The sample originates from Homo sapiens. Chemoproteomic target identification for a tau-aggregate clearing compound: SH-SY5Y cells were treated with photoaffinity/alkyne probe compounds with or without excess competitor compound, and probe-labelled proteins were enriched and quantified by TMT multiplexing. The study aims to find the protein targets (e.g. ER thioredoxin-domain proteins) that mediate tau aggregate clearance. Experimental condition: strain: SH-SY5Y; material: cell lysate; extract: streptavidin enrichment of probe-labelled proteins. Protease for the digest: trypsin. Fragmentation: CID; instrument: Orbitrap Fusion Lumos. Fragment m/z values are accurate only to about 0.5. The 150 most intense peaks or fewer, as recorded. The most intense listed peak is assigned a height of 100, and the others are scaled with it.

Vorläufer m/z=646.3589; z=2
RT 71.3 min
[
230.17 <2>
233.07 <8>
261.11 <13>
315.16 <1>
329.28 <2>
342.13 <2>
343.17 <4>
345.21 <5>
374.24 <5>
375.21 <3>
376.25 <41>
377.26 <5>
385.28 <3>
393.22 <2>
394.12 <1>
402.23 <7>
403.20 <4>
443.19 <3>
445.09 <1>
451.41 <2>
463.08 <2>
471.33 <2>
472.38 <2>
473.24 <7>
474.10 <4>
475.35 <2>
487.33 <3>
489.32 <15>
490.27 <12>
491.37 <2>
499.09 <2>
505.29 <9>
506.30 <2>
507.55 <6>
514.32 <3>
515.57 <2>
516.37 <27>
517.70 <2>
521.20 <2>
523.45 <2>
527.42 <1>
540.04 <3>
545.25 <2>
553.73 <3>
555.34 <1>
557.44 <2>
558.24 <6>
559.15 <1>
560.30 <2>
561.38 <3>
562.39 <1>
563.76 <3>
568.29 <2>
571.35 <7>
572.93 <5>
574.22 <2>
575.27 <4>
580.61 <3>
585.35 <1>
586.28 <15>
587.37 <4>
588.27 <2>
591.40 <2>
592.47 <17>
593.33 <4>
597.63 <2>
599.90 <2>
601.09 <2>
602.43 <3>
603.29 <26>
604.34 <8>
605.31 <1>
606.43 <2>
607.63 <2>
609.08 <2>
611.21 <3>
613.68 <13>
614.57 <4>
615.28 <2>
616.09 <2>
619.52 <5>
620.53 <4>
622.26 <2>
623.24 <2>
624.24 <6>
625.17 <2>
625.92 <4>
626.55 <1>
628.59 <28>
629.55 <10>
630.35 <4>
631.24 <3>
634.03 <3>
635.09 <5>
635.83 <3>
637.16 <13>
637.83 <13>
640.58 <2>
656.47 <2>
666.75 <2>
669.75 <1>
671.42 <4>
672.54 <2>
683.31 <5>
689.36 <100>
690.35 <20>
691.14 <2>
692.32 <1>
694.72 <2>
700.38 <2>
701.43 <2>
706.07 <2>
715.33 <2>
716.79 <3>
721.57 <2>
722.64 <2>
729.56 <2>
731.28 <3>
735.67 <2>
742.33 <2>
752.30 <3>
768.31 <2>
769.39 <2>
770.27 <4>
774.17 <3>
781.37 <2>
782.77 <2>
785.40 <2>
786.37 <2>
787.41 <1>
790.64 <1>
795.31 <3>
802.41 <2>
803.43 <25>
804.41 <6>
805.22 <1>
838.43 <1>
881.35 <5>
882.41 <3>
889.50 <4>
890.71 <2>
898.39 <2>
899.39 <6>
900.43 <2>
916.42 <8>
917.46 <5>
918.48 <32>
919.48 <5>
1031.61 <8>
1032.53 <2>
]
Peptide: FLIDNPSEK[+229.1629]
Confidence in the match: 99%
Mods: a TMT 6/10/11-plex tag on K9
Elemental formula: C56[13C]4H95N12[15N]O18
Theoretical neutral mass: 1290.7023 Da
Precursor error: +0.8 ppm
Intensity explained: 55%
Bond coverage: 7 of 8
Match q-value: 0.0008
Source protein: Cleavage and polyadenylation specificity factor subunit 2 (CPSF2, Q9P2I0)
Location: 367-375
Order taken from the database: F1-L2
Assigned peaks: a2 at 233.07 | b2 at 261.11 | b3 at 374.24 | y1 at 376.25 | y1 M+1 at 377.26 | b4-H2O at 471.33 | y2-H2O at 487.33 | b4 at 489.32 | y2 at 505.29 | y2 M+1 at 506.30 | y7^2 at 516.37 | b5-NH3 at 586.28 | b5-NH3 M+1 at 587.37 | y3 at 592.47 | y3 M+1 at 593.33 | b5 at 603.29 | b5 M+1 at 604.34 | parent-H2O^2 at 637.16 | y4-H2O at 671.42 | y4-H2O M+1 at 672.54 | b6-NH3 at 683.31 | y4 at 689.36 | y4 M+1 at 690.35 | b6 at 700.38 | y5-NH3 at 786.37 | y5 at 803.43 | y5 M+1 at 804.41 | b8-NH3 at 899.39 | b8 at 916.42 | b8 M+1 at 917.46 | y6 at 918.48 | y6 M+1 at 919.48 | y7 at 1031.61 | y7 M+1 at 1032.53